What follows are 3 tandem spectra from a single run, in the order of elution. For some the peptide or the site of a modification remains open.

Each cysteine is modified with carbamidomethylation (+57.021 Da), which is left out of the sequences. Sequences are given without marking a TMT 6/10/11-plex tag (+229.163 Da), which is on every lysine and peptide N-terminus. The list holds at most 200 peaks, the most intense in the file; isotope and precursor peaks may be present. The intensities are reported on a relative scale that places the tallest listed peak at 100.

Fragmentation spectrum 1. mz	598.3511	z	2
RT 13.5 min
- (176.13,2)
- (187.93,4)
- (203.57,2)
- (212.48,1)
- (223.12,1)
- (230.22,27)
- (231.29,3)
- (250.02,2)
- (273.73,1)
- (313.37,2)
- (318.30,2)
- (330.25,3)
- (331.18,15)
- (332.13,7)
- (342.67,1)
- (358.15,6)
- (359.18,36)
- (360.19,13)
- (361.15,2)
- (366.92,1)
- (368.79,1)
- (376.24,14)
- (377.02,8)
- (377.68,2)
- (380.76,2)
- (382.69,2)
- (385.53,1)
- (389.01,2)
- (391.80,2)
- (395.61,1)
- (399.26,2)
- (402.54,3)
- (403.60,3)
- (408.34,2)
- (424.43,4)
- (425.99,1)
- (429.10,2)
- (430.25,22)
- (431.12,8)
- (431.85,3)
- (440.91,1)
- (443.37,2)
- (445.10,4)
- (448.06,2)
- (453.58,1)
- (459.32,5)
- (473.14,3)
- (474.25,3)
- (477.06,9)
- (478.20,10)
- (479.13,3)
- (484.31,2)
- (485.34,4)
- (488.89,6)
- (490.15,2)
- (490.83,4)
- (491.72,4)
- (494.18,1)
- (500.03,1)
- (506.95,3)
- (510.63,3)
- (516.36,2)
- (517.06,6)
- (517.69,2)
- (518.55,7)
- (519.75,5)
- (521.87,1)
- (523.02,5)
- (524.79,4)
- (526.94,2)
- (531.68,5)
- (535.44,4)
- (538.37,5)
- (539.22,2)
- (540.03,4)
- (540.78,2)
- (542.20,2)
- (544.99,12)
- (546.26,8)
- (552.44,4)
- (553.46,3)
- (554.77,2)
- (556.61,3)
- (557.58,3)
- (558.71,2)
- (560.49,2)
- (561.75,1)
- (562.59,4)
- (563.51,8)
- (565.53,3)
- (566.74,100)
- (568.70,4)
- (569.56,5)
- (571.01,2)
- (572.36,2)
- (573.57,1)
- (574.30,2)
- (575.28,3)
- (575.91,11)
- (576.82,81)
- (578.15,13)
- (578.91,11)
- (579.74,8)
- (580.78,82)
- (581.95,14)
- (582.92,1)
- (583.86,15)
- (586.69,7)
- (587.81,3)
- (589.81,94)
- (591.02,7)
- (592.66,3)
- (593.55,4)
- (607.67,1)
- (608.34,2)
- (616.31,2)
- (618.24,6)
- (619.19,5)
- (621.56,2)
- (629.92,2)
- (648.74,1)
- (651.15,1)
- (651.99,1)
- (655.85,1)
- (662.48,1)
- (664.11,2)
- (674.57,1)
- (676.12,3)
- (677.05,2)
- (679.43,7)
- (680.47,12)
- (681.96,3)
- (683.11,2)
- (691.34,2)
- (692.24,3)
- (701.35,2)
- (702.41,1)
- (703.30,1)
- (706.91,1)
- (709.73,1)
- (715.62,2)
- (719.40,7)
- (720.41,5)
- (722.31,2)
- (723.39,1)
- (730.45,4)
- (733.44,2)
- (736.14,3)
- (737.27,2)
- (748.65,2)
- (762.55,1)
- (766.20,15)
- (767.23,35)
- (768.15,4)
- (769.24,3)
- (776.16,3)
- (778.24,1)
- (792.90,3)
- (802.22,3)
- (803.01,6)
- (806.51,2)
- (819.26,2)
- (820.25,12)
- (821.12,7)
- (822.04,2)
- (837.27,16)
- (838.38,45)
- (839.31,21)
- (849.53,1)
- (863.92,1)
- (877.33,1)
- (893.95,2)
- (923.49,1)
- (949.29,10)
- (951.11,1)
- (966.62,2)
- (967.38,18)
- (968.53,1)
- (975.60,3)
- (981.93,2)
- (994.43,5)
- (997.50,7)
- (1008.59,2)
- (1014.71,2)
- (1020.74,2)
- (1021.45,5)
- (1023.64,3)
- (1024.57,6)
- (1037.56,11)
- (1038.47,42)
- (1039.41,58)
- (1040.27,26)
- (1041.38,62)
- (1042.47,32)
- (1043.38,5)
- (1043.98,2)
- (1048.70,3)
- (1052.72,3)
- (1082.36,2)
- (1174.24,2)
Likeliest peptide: EASTTTK
Confidence: likely, 80%
Other contenders: none
Peak assignments:
  331.18 a1
  359.18 b1
  376.24 y1
  430.25 b2
  431.12 b2+i
  477.06 y2
  578.15 y3
  618.24 b4
  701.35 b5-H2O
  702.41 b5-H2O+i
  719.40 b5
  766.20 y5
  820.25 b6
  821.12 b6+i
  837.27 y6

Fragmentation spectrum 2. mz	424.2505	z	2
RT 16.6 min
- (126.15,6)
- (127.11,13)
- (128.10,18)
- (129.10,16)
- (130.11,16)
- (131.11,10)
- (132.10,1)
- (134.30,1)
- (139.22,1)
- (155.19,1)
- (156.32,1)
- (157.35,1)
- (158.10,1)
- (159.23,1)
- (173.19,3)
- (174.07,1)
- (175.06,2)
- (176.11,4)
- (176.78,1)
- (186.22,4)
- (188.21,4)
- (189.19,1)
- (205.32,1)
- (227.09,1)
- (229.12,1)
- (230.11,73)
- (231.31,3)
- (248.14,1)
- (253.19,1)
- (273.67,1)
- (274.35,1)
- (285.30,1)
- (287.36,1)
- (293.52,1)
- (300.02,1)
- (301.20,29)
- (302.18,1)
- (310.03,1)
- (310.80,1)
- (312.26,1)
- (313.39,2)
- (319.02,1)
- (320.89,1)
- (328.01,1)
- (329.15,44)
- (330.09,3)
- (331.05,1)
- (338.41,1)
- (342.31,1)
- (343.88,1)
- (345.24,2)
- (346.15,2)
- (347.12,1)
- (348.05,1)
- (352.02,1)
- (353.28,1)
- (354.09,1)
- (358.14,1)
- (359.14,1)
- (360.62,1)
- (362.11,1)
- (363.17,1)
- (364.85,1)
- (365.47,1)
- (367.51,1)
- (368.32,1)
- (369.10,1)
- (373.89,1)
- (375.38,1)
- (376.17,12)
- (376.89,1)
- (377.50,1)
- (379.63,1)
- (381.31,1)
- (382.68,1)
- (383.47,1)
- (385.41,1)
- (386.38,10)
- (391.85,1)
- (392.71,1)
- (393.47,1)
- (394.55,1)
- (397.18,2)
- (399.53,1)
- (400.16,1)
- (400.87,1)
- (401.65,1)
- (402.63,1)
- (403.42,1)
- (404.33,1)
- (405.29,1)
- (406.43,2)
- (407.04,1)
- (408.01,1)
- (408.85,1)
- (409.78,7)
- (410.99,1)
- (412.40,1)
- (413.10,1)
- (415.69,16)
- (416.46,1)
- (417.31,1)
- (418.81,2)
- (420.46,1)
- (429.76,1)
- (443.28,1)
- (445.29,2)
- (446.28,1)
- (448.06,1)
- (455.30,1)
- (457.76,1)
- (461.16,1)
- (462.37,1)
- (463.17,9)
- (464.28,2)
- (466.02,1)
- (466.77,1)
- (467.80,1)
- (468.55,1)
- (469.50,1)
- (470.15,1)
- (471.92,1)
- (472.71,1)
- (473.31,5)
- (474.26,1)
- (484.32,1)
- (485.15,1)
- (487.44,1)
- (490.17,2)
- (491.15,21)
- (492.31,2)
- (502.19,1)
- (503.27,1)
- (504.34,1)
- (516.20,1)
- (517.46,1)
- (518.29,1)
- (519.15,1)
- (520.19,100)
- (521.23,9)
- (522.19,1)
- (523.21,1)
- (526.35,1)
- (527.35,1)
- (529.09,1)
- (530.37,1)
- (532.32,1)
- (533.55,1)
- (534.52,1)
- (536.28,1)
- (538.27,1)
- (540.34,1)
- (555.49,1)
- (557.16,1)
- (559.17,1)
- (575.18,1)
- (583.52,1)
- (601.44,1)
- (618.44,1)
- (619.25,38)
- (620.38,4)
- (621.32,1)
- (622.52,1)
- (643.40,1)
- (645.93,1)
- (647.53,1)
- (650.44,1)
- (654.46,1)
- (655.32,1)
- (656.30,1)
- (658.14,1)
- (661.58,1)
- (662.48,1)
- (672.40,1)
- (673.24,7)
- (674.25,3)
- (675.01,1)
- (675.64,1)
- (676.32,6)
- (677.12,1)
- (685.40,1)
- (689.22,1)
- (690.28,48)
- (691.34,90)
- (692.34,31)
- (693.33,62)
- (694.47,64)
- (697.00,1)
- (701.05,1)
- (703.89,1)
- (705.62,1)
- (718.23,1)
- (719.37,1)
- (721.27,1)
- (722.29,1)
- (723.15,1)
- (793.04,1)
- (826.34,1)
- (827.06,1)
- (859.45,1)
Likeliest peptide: not identified

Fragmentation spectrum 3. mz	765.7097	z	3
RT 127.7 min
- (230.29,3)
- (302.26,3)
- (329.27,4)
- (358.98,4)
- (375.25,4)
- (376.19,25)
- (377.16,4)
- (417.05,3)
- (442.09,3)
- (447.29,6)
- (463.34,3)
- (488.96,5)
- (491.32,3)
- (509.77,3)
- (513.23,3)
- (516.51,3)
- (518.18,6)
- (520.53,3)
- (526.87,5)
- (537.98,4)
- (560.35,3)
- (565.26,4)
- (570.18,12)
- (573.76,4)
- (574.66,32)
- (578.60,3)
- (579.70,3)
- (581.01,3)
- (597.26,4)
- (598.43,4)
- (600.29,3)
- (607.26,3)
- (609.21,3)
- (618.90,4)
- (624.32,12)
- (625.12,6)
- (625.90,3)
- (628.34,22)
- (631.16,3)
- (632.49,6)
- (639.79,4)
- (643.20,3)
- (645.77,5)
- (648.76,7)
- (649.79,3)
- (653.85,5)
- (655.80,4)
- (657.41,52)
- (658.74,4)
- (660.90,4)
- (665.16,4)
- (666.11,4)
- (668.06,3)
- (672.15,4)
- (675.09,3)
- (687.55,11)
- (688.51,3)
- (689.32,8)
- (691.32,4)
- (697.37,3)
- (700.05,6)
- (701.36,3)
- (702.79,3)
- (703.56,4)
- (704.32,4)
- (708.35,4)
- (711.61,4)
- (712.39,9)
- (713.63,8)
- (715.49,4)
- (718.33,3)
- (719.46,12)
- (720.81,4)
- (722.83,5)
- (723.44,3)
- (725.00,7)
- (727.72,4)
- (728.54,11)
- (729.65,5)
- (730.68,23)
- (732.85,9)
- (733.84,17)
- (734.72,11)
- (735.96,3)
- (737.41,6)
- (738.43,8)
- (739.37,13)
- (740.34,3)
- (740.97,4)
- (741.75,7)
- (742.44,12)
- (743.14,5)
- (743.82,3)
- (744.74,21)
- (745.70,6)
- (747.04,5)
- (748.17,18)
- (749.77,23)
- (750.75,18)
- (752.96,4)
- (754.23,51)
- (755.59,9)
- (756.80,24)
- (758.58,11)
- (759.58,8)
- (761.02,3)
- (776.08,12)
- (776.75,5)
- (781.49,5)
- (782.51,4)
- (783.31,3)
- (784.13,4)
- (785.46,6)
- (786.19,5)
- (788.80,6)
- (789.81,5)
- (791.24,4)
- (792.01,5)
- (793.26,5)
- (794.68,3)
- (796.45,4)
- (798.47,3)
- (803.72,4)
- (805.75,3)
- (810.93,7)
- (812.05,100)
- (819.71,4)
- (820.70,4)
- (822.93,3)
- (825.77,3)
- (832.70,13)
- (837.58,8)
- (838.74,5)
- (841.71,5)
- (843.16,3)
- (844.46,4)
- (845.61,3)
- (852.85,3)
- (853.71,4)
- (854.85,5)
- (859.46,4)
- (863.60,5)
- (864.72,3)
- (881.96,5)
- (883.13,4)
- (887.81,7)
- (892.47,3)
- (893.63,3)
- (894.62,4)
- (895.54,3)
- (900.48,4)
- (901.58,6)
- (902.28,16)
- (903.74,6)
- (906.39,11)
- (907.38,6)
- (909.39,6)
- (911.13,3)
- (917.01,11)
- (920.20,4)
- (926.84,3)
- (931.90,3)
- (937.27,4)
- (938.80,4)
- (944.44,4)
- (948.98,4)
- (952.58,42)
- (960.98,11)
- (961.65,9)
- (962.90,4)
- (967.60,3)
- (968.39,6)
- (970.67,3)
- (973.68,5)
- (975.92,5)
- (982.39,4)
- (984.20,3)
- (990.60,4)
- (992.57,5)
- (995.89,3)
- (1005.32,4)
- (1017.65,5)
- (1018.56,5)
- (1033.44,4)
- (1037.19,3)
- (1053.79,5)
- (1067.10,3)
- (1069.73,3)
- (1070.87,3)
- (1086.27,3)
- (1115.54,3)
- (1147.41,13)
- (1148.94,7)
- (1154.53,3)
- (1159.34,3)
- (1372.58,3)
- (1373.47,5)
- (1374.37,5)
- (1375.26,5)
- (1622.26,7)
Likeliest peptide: unidentified

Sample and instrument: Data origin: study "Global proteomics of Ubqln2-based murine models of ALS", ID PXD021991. The study's record names Homo sapiens and Mus musculus. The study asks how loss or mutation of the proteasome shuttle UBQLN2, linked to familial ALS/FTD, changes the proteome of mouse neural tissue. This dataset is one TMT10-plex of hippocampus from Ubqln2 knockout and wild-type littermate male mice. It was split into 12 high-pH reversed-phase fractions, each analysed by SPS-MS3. Recorded for this sample: material: hippocampus; tmt channels: Ubqln2 knockout and wild type littermates mixed; method: TMT10-plex SPS-MS3, Orbitrap Fusion; fraction: 11. Proteolytic enzyme: trypsin. Fragmentation was done with CID. Fragment tolerance: 0.5 m/z.